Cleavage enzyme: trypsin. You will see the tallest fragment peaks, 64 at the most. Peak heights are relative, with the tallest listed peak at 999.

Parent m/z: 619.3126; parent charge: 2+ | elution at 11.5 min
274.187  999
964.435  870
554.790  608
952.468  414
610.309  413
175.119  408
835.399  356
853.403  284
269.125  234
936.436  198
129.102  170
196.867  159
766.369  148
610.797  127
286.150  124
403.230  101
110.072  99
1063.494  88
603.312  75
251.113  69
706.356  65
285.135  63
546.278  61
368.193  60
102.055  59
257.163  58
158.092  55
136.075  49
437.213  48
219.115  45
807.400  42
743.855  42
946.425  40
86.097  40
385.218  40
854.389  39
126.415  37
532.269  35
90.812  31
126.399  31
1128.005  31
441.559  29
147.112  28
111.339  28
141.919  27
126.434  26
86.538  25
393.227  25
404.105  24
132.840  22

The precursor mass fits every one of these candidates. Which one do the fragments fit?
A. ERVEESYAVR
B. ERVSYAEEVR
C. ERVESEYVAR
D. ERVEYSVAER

B
How many b and y ions does each candidate match? 9 for A, 15 for B, 7 for C and 7 for D.

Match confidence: 0.99
Fragment ions: [(175.119, "y1"), (274.187, "y2"), (403.230, "y3"), (532.269, "y4"), (603.312, "y5"), (766.369, "y6"), (853.403, "y7"), (952.468, "y8"), (554.790, "y9++"), (286.150, "b2"), (385.218, "b3"), (706.356, "b6"), (835.399, "b7"), (964.435, "b8"), (1063.494, "b9"), (158.092, "y1-NH3"), (257.163, "y2-NH3"), (546.278, "y9-NH3++"), (269.125, "b2-NH3"), (368.193, "b3-NH3"), (946.425, "b8-H2O"), (102.055, "a1"), (807.400, "a7"), (936.436, "a8"), (610.309, "parent-H2O++"), (610.797, "parent-NH3++"), (136.075, "immonium Y")]